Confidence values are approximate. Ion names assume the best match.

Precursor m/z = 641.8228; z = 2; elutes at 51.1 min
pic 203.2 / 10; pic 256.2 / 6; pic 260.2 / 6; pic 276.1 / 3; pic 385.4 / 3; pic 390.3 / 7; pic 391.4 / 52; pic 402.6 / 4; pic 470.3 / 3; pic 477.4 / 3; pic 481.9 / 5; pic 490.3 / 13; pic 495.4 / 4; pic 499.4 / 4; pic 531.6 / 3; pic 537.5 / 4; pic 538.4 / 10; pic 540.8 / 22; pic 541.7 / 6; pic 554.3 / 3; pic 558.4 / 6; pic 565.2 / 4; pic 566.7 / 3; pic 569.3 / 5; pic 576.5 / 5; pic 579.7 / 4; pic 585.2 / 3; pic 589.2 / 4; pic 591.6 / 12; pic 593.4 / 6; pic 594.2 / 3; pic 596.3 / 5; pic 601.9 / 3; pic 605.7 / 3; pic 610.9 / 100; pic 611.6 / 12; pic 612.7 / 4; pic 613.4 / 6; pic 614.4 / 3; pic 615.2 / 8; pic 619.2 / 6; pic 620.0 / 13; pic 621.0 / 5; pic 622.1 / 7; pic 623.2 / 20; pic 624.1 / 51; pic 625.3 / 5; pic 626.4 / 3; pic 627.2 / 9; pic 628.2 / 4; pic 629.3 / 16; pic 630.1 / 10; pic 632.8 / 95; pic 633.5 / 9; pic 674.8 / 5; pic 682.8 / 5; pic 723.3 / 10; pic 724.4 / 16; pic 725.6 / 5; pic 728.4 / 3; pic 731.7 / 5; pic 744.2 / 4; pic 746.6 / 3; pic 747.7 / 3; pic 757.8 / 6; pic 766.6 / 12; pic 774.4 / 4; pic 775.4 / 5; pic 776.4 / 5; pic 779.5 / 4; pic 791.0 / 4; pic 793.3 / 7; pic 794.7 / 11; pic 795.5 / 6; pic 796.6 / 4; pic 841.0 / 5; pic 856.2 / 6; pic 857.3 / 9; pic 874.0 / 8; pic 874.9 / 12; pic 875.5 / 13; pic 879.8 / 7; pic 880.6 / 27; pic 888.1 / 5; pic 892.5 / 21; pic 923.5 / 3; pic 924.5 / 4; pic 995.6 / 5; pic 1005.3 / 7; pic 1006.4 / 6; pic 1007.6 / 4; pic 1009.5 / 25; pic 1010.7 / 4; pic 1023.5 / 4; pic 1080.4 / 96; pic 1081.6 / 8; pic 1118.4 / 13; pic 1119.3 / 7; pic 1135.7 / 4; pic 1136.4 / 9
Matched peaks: b2 = 203.2, b3-H2O = 256.2, y2 = 260.2, b4-H2O = 385.4, y3 = 391.4, y4 = 490.3, y9^2 = 540.8, y10^2 = 591.6, b6-NH3 = 629.3, precursor-H2O^2 = 632.8, y6 = 766.6, b7-H2O = 775.4, b7-NH3 = 776.4, b7 = 793.3, b8-NH3 = 875.5, y7 = 880.6, b8 = 892.5, y8 = 1009.5, y8+i = 1010.7, b9 = 1023.5, y9 = 1080.4, y9+i = 1081.6, b10 = 1136.4
Best hit: TTAENEFVMLK (firm)
Chemical formula: C56H91N13O19S; Matched intensity: 44%; Backbone bonds with an ion: 9 of 10; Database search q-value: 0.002; Protein match: Keratin, type II cytoskeletal 5 (KRT5, P13647); Residues: 266-276; Neutral mass: 1281.631 Da; Residues the ladder does not order: E6-F7

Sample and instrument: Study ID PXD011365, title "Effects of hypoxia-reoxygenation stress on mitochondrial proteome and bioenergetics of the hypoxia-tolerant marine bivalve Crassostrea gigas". In terms of species, the sample is from Magallana gigas. Experimental condition: material: gill mitochondria. Protein cleavage by trypsin. Peptides were fragmented with CID. Low-resolution MS/MS; allow 0.5 m/z on fragment masses.